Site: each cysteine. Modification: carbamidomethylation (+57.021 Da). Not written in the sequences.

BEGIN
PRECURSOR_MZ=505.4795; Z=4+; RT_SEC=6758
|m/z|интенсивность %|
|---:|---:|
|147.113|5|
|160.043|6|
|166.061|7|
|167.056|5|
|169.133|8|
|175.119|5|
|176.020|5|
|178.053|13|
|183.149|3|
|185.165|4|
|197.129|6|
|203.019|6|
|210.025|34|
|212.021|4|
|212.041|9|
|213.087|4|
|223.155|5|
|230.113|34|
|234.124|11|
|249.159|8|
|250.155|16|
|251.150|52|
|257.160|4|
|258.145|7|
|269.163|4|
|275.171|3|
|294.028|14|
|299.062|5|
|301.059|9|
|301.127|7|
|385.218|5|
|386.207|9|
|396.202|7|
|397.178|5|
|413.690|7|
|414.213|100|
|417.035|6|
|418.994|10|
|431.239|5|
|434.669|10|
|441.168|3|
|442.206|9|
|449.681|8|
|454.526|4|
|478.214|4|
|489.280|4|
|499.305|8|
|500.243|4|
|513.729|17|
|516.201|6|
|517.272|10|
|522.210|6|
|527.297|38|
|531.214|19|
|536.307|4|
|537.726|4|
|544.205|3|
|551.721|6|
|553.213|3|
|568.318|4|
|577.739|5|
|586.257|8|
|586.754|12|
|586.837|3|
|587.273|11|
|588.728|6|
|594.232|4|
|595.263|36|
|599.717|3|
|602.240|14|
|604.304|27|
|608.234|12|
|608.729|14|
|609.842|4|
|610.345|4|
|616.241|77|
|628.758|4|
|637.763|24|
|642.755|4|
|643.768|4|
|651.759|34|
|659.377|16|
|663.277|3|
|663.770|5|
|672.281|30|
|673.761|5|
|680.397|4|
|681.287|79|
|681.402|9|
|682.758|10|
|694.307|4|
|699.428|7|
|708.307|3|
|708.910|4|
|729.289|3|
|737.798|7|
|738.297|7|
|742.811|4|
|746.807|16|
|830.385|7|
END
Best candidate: LHYIMGDYAEALSNQQK with a calcium ion in place of two protons (+37.947 Da); the site is not settled, good
Peak assignments: 147.11 [y(1)], 275.17 [y(2)], 517.27 [y(4)], 604.30 [y(5)], 478.21 [y(8)(2+)], 513.73 [y(9)(2+)], 595.26 [y(10)(2+)], 681.29 [y(12)(2+)], 746.81 [y(13)(2+)], 251.15 [b(2)], 414.21 [b(3)], 527.30 [b(4)], 830.39 [b(7)], 616.24 [b(10)(2+)], 651.76 [b(11)(2+)], 708.31 [b(12)(2+)], 257.16 [y(2)-18], 258.15 [y(2)-17], 385.22 [y(3)-18], 386.21 [y(3)-17], 500.24 [y(4)-17], 587.27 [y(5)-17], 586.26 [y(10)-18(2+)], 586.75 [y(10)-17(2+)], 643.77 [y(11)-18(2+)], 672.28 [y(12)-18(2+)], 737.80 [y(13)-18(2+)], 738.30 [y(13)-17(2+)], 396.20 [b(3)-18], 642.76 [b(11)-18(2+)], 742.81 [b(13)-18(2+)], 223.16 [a(2)], 499.31 [a(4)], 301.13 [int HY]

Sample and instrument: The study's record names Homo sapiens and Mus musculus. Proteolysis was carried out with trypsin. MS instrument: Q Exactive.